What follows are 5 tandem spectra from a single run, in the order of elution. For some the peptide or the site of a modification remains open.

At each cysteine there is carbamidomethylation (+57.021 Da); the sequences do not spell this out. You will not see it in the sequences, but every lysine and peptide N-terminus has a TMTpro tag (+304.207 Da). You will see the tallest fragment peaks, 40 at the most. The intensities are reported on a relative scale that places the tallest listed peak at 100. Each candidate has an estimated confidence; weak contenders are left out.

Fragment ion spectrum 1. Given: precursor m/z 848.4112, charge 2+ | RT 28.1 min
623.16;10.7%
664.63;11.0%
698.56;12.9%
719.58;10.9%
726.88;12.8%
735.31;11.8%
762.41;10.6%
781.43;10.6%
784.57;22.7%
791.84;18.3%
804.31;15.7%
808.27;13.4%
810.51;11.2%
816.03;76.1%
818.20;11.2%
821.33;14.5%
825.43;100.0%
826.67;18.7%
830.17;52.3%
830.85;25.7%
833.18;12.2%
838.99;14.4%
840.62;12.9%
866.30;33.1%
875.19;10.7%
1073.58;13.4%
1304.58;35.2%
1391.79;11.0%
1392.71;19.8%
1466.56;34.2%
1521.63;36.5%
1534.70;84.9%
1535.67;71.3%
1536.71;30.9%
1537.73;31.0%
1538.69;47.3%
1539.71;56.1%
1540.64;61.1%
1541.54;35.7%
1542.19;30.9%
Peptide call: SGSSSAYT[Formyl]GYVER, probability 0.30 or another sequence or form, probability 0.70
Annotation:
| m/z | ion |
|---|---|
| 623.16 | y5 or b4 |
| 735.31 | y6-NH3 |
| 781.43 | b6 |
| 1073.58 | y9 or b8 |
| 1304.58 | y12 |
| 1392.71 | b11 |
| 1521.63 | b12 |

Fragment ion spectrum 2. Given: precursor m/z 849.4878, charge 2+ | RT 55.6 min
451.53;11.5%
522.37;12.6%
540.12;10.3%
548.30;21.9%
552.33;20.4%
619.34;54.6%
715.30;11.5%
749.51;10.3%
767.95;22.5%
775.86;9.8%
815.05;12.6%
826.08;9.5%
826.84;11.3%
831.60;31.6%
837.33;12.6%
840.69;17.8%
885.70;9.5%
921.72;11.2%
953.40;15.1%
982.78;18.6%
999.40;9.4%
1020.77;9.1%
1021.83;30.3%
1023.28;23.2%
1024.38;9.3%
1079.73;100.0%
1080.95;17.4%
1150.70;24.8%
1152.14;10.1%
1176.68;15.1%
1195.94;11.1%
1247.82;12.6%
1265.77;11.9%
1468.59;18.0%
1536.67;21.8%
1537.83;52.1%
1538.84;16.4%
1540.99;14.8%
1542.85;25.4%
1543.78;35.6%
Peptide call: N[Deamidated]QAPPGLYTK, probability 0.65 or NQ[Deamidated]APPGLYTK, probability 0.30
Annotation under the best match:
| m/z | ion |
|---|---|
| 451.53 | y1 |
| 548.30 | b2 |
| 552.33 | y2 |
| 619.34 | b3 |
| 715.30 | y3 |
| 840.69 | precursor-H2O++ |
| 885.70 | y5 |
| 982.78 | y6 |
| 1079.73 | y7 |
| 1150.70 | y8 |
| 1247.82 | b9 |

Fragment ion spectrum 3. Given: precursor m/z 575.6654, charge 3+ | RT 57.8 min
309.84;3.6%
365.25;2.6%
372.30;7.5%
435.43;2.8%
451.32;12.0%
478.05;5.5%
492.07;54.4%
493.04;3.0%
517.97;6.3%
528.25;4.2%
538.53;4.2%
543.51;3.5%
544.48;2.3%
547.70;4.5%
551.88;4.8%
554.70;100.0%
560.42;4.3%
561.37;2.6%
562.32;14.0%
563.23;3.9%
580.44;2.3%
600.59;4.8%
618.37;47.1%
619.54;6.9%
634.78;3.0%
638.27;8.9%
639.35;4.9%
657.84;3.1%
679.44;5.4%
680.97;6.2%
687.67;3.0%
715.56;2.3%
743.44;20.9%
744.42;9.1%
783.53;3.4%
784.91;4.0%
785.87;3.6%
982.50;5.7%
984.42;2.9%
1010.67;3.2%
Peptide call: NQAPPGLYT[Formyl]K, probability 0.90
Annotation:
| m/z | ion |
|---|---|
| 372.30 | y3++ |
| 435.43 | b6++ |
| 451.32 | y1 |
| 492.07 | b7++ |
| 554.70 | y7++ |
| 562.32 | y2-H2O |
| 563.23 | y2-H2O M+1 |
| 580.44 | y2 |
| 618.37 | b3 |
| 619.54 | b3 M+1 |
| 638.27 | b9++ |
| 715.56 | b4 |
| 743.44 | y3 |
| 744.42 | y3 M+1 |
| 982.50 | b7 |
| 1010.67 | y6 |

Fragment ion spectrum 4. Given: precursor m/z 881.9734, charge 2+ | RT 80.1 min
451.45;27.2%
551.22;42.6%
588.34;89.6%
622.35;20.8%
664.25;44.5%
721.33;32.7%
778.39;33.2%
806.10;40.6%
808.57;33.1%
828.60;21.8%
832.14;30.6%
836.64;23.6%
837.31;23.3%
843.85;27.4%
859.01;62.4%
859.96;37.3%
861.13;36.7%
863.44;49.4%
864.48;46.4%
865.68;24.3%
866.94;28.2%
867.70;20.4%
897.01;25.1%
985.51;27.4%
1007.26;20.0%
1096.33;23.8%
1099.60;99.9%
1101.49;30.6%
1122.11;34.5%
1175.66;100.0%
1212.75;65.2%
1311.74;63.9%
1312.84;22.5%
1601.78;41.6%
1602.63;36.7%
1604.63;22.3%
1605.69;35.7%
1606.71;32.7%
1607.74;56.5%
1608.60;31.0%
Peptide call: FVIGGPQGDAGVT[Formyl]GR, probability 0.35 or another sequence or form, probability 0.65
Annotation:
| m/z | ion |
|---|---|
| 551.22 | b2 |
| 588.34 | y6 |
| 664.25 | b3 |
| 721.33 | b4 |
| 778.39 | b5 |
| 985.51 | y10 |
| 1099.60 | y12 |
| 1175.66 | b9 |
| 1212.75 | y13 |
| 1311.74 | y14 |
| 1312.84 | y14 M+1 |

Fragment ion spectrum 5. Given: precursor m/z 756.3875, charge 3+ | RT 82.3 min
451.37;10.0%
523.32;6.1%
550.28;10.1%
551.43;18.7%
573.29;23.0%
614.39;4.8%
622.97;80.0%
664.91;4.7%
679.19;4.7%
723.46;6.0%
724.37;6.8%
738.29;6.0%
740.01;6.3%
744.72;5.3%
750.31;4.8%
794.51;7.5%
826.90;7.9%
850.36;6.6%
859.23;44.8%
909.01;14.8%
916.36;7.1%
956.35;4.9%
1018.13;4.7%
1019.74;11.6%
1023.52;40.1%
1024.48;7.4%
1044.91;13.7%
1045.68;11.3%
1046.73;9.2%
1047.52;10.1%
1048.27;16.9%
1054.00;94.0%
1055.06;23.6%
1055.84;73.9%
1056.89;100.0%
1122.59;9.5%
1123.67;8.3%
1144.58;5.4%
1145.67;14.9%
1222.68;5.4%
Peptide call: not identified

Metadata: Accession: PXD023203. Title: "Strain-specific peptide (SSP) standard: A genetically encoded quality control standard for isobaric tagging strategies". Material from Mus musculus was analysed. Sample conditions: material: liver; mixed channels: liver from 8 mouse strains (129S1/SvImJ, A/J, C57BL/6J, CAST/EiJ, NOD/ShiLtJ, NZO/HlLtJ, PWK/PhJ, WSB/EiJ). Enzymatic digestion was performed using trypsin. The instrument was Orbitrap Eclipse, and the fragmentation method was CID. Fragment masses are of low resolution, good to about 0.5 m/z.